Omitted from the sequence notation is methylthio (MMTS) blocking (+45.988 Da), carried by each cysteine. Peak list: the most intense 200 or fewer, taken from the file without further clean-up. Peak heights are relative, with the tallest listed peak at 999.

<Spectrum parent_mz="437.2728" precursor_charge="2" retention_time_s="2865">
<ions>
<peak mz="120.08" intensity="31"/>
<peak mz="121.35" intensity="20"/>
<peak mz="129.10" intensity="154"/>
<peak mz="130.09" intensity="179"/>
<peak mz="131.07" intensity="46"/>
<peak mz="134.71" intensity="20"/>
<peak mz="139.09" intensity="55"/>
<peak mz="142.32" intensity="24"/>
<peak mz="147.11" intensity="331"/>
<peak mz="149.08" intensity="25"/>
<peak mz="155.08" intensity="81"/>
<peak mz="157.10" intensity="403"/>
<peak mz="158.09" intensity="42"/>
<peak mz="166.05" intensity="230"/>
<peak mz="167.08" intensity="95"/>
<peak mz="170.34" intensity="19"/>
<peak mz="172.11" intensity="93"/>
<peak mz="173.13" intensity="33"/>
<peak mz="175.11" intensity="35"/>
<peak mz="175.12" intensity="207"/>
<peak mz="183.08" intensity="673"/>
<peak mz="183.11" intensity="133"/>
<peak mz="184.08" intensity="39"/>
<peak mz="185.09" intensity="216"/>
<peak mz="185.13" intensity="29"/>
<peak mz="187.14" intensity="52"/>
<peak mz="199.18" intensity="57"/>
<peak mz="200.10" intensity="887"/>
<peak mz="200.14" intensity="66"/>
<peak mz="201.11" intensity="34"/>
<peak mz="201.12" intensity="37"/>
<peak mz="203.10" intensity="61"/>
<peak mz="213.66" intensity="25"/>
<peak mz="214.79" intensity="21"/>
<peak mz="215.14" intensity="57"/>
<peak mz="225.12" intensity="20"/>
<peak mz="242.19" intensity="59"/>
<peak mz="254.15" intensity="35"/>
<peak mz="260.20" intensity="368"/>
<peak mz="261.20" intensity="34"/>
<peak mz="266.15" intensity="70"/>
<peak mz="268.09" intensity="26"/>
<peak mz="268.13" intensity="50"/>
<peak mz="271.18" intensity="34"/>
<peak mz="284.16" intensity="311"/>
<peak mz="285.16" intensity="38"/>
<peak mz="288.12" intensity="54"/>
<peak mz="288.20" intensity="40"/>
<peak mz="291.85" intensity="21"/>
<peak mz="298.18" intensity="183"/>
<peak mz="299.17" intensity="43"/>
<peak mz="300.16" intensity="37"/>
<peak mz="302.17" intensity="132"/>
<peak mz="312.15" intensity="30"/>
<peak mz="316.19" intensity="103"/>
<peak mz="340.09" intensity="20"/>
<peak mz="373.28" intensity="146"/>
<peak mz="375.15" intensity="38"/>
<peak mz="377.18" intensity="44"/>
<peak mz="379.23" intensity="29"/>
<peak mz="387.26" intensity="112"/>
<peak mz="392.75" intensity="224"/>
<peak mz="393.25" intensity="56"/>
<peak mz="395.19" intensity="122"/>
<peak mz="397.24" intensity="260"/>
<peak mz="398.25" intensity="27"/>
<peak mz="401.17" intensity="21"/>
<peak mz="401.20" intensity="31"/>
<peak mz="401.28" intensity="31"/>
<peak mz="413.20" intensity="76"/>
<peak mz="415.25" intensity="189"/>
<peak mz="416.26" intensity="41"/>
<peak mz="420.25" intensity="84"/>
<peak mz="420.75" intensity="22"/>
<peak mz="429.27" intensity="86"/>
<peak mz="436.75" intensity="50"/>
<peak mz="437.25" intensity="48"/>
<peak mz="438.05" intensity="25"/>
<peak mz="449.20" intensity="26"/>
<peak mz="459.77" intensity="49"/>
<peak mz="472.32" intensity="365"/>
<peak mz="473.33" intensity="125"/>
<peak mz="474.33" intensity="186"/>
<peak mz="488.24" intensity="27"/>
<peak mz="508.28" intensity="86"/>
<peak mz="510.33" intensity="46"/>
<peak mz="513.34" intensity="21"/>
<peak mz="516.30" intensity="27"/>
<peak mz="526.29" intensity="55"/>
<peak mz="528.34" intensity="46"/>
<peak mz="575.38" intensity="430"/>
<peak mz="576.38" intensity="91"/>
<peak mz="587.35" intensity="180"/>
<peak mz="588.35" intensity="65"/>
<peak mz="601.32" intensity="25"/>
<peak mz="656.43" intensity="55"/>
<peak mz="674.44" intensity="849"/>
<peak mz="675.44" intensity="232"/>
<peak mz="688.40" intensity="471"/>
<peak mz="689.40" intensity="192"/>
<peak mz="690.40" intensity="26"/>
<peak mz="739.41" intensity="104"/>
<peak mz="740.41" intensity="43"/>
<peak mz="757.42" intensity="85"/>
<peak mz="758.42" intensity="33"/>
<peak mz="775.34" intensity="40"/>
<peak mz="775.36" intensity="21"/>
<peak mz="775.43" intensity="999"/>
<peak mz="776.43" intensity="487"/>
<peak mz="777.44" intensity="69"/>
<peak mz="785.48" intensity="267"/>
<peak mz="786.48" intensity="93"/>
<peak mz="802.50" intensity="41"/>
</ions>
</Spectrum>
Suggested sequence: AQVTTLIK [0.99]
PTMs: none
Molecular formula: C39H72N10O12
Error: -2.4 ppm
Intensity explained: 48%
Bond coverage: 7 of 7
Protein: Phospholipid-transporting ATPase (AXG93_2278s1440, A0A176WGP7)
Protein positions: 828-835
Taxon: Marchantia polymorpha
Annotated peaks: [(129.10, "y1-H2O"), (130.09, "y1-NH3"), (147.11, "y1"), (172.11, "a2"), (183.08, "b2-NH3"), (184.08, "b2-NH3 isotope"), (200.10, "b2"), (201.11, "b2 isotope"), (242.19, "y2-H2O"), (260.20, "y2"), (261.20, "y2 isotope"), (271.18, "a3"), (284.16, "int(VTT-H2O)"), (285.16, "int(VTT-H2O) isotope"), (298.18, "int(TTL-H2O)"), (299.17, "b3"), (302.17, "int(VTT)"), (316.19, "int(TTL)"), (373.28, "y3"), (392.75, "y7-H2O²⁺"), (393.25, "y7-H2O²⁺ isotope"), (415.25, "int(VTTL)"), (416.26, "int(VTTL) isotope"), (429.27, "int(TTLI)"), (474.33, "y4"), (575.38, "y5"), (576.38, "y5 isotope"), (656.43, "y6-H2O"), (674.44, "y6"), (675.44, "y6 isotope"), (785.48, "y7-NH3"), (786.48, "y7-NH3 isotope"), (802.50, "y7")]

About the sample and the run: Taxon: Marchantia polymorpha. Digest: trypsin. Mass spectrometer: Orbitrap Exploris 480. Fragmentation method: HCD.